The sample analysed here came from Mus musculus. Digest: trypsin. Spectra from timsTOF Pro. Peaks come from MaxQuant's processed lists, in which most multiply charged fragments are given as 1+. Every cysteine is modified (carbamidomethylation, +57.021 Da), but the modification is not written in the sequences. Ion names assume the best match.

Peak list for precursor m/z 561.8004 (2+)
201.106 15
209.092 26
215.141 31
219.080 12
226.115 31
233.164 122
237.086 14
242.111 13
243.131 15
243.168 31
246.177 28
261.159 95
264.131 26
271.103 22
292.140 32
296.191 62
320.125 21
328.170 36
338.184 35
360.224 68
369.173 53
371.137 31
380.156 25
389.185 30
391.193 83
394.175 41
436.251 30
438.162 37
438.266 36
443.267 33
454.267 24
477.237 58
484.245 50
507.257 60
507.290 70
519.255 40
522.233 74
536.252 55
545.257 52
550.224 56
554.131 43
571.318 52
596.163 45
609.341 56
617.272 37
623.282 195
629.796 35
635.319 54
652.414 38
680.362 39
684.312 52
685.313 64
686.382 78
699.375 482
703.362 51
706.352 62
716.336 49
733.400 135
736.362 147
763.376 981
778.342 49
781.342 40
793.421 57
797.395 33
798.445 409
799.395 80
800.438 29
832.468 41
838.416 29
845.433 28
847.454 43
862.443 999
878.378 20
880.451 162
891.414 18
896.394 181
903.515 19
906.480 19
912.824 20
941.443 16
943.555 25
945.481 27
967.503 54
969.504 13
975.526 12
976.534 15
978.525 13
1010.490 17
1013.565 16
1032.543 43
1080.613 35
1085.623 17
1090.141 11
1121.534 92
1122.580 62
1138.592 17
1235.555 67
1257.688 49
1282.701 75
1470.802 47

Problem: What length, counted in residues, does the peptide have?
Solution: 10 amino acid residues.

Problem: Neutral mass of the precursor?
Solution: 1121.586 Da, obtained as 2 × (m/z − 1.00728).

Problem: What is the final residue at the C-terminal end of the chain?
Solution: That is lysine (K).

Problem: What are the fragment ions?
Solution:
862.44 y8
763.38 b7
699.38 y7-CH4SO
798.45 y8-CH4SO
233.16 a2
261.16 b2
360.22 b3
706.35 y6
507.26 y4
635.32 y5
571.32 y5-CH4SO
246.18 y2
975.53 y9

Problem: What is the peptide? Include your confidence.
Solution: FIVGAQM[+15.9949]NVK
P(correct): 0.99

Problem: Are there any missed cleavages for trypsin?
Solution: None were missed.

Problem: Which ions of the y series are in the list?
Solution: y2, y4, y5, y6, y8 and y9.